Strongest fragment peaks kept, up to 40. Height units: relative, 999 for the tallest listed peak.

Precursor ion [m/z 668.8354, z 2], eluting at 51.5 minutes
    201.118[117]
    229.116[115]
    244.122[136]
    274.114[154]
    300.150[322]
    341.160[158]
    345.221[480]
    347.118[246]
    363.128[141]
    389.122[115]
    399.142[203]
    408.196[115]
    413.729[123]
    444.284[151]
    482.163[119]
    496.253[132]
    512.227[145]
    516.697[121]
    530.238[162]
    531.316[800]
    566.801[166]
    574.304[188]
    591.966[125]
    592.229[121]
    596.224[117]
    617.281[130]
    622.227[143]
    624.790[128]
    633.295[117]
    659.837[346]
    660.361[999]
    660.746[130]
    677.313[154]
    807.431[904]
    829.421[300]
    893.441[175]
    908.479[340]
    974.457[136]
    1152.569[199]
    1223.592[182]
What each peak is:
- 345.221: y3
- 444.284: y4
- 531.316: y5
- 660.361: y6
- 807.431: y7
- 908.479: y8
- 1152.569: y10
- 1223.592: y11
- 300.150: b3
- 530.238: b5
- 677.313: b6
- 512.227: b5-H2O
- 974.457: b9-H2O
- 659.837: precursor-H2O++
Top candidate: IADETFESVLGR
Confidence: confident
Chemical formula: C58H93N15O21 | Calculated monoisotopic mass: 1335.6670 Da | Mass error: -8.1 ppm | Share of listed intensity explained: 58% | Backbone bonds with an ion: 9 of 11 | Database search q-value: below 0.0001 | Order not shown by the fragments: L10-R12

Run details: Protein cleavage by trypsin.